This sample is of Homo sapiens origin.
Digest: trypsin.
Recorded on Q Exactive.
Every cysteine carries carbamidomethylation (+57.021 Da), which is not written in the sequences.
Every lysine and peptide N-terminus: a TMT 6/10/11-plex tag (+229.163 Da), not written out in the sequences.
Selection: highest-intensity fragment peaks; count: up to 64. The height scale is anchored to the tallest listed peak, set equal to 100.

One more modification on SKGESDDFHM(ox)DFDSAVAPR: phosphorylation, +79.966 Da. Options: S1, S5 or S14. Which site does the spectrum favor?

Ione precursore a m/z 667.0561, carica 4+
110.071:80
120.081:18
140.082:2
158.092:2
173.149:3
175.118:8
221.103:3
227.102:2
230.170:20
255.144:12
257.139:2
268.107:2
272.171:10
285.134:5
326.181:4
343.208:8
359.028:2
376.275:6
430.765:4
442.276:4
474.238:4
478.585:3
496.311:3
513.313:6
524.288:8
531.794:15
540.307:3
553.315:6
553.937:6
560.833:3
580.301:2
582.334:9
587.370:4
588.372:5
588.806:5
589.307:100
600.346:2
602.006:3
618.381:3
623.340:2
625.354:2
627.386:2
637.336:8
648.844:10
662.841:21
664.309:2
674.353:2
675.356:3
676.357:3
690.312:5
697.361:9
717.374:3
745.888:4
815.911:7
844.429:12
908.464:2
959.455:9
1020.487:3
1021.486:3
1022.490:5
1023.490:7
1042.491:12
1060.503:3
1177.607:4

So it is S14: SKGESDDFHM(ox)DFDS(ph)AVAPR. A fit to b(6) 2+ at 531.794, b(7) 2+ at 589.307 and b(8) 2+ at 662.841 is obtained with S14 and not with S5. S14 accounts for b(6) 2+ at 531.794, b(7) 2+ at 589.307 and b(8) 2+ at 662.841, which S1 cannot do.

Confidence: 99%
Peak assignments: 110.071 = immonium H, 120.081 = immonium F, 158.092 = y(1)-NH3, 175.118 = y(1), 230.170 = cleaved tag, 255.144 = y(2)-NH3, 257.139 = internal FH-CO, 272.171 = y(2), 285.134 = internal FH, 326.181 = y(3)-NH3, 343.208 = y(3), 430.765 = b(4) 2+, 442.276 = y(4), 513.313 = y(5), 531.794 = b(6) 2+, 580.301 = b(7)-H2O 2+, 582.334 = y(6)-H3PO4, 589.307 = b(7) 2+, 662.841 = b(8) 2+, 697.361 = y(7)-H3PO4, 844.429 = y(8)-H3PO4, 959.455 = y(9)-H3PO4, 1177.607 = b(7)